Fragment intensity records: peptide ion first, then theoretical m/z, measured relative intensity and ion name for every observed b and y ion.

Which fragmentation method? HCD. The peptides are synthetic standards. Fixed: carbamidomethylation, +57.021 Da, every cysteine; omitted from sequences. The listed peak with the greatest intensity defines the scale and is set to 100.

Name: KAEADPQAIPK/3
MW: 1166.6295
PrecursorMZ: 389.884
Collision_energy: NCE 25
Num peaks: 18
147.113 8 y(1)
200.139 4 b(2)
244.166 83 y(2)
258.127 2 b(5)++
306.653 3 b(6)++
327.203 43 y(6)++
329.182 8 b(3)
357.250 12 y(3)
370.682 4 b(7)++
400.219 21 b(4)
406.201 2 b(8)++
428.287 39 y(4)
515.246 100 b(5)
556.345 11 y(5)
612.299 3 b(6)
653.398 9 y(6)
740.357 8 b(7)
811.394 6 b(8)

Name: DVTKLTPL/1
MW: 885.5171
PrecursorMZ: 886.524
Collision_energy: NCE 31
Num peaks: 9
215.103 17 b(2)
229.155 9 y(2)
316.150 26 b(3)
330.202 5 y(3)
444.245 15 b(4)
557.329 68 b(5)
571.381 5 y(5)
658.377 100 b(6)
672.429 5 y(6)

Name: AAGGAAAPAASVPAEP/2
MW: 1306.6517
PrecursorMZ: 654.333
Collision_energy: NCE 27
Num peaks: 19
116.071 100 y(1)
143.081 2 b(2)
200.103 1 b(3)
245.113 9 y(2)
257.124 7 b(4)
316.150 4 y(3)
328.162 15 b(5)
399.199 35 b(6)
413.203 91 y(4)
470.236 55 b(7)
512.271 6 y(5)
567.289 16 b(8)
638.326 32 b(9)
709.363 26 b(10)
796.395 14 b(11)
838.430 16 y(9)
895.463 38 b(12)
1063.553 6 b(14)
1192.596 11 b(15)

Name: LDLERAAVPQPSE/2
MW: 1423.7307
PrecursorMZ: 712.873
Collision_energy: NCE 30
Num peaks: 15
148.060 13 y(1)
229.118 5 b(2)
235.092 12 y(2)
332.145 100 y(3)
460.204 2 y(4)
483.274 1 b(9)++
547.304 2 b(10)++
557.257 25 y(5)
627.346 2 b(5)
656.325 3 y(6)
769.420 10 b(7)
798.399 3 y(8)
868.489 69 b(8)
965.541 1 b(9)
1093.600 54 b(10)

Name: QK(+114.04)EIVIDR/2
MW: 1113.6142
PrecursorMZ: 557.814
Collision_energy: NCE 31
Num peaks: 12
175.119 35 y(1)
290.146 25 y(2)
371.204 4 b(2)
403.230 55 y(3)
493.785 4 y(7)++
500.246 4 b(3)
502.298 81 y(4)
613.330 1 b(4)
615.382 51 y(5)
744.425 100 y(6)
940.510 2 b(7)
986.563 7 y(7)

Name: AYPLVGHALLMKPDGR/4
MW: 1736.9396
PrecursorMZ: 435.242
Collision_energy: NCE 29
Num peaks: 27
175.119 6 y(1)
222.614 30 y(4)++
232.140 75 y(2)
235.108 23 b(2)
286.661 8 y(5)++
347.167 10 y(3)
352.181 2 y(6)++
379.878 7 y(10)+++
398.885 14 y(11)+++
408.723 14 y(7)++
431.908 21 y(12)+++
432.250 23 b(12)+++
444.220 100 y(4)
465.265 14 y(8)++
469.603 17 y(13)+++
500.784 17 y(9)++
501.954 26 y(14)+++
569.313 16 y(10)++
572.315 29 y(5)
597.824 50 y(11)++
647.358 67 y(12)++
647.871 45 b(12)++
703.356 40 y(6)
703.900 26 y(13)++
816.440 30 y(7)
929.524 21 y(8)
1000.561 15 y(9)

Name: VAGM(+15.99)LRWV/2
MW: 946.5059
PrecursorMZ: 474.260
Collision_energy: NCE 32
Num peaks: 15
118.086 5 y(1)
171.113 38 b(2)
228.134 11 b(3)
304.166 4 y(2)
360.697 4 y(5)++
375.170 2 b(4)
389.207 3 y(6)++
424.726 5 y(7)++
460.267 17 y(3)
573.351 33 y(4)
644.355 7 b(6)
720.386 10 y(5)
777.408 100 y(6)
830.434 2 b(7)
848.445 82 y(7)

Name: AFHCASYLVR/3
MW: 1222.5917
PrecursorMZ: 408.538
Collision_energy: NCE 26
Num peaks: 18
175.119 17 y(1)
194.139 8 y(3)++
274.187 59 y(2)
275.671 8 y(4)++
294.123 2 b(5)++
337.639 6 b(6)++
356.172 8 b(3)
387.271 100 y(3)
503.250 12 y(8)++
516.202 7 b(4)
550.335 57 y(4)
576.785 9 y(9)++
587.240 11 b(5)
637.367 16 y(5)
674.271 23 b(6)
708.404 1 y(6)
837.335 7 b(7)
868.435 6 y(7)

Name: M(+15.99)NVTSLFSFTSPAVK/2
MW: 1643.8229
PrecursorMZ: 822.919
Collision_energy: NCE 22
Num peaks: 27
147.113 11 y(1)
246.181 3 y(2)
262.086 56 b(2)
317.218 2 y(3)
361.154 100 b(3)
414.271 42 y(4)
462.202 33 b(4)
501.303 25 y(5)
549.234 9 b(5)
602.351 20 y(6)
662.318 20 b(6)
692.380 2 y(13)++
749.419 21 y(7)
809.386 19 b(7)
836.451 56 y(8)
896.418 6 b(8)
983.520 71 y(9)
1043.487 4 b(9)
1096.604 22 y(10)
1144.534 7 b(10)
1183.636 39 y(11)
1231.566 7 b(11)
1284.683 88 y(12)
1383.752 15 y(13)
1399.656 1 b(13)
1497.795 1 y(14)
1498.725 5 b(14)

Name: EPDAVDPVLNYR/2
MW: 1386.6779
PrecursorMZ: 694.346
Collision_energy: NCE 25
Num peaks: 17
175.119 3 y(1)
227.103 1 b(2)
338.182 7 y(2)
381.219 6 y(6)++
413.167 5 b(4)
438.732 2 y(7)++
452.225 14 y(3)
512.235 6 b(5)
565.309 14 y(4)
627.262 4 b(6)
629.825 6 y(11)++
664.378 3 y(5)
761.430 97 y(6)
876.457 100 y(7)
975.526 22 y(8)
1046.563 4 y(9)
1161.590 4 y(10)

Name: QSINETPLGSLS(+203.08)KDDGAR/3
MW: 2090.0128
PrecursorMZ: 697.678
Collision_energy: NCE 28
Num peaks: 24
175.119 15 y(1)
216.098 86 b(2)
303.178 100 y(3)
329.182 38 b(3)
331.167 7 y(6)++
418.204 52 y(4)
443.225 11 b(4)
533.231 29 y(5)
572.267 9 b(5)
604.791 7 y(10)++
661.326 24 y(6)
673.315 16 b(6)
709.860 93 y(12)++
760.384 62 y(13)++
824.905 26 y(14)++
837.415 81 b(14)++
881.926 60 y(15)++
883.452 8 b(8)
923.439 2 b(16)++
938.468 28 y(16)++
951.438 11 y(7)
981.984 14 y(17)++
1208.575 9 y(10)
1418.712 12 y(12)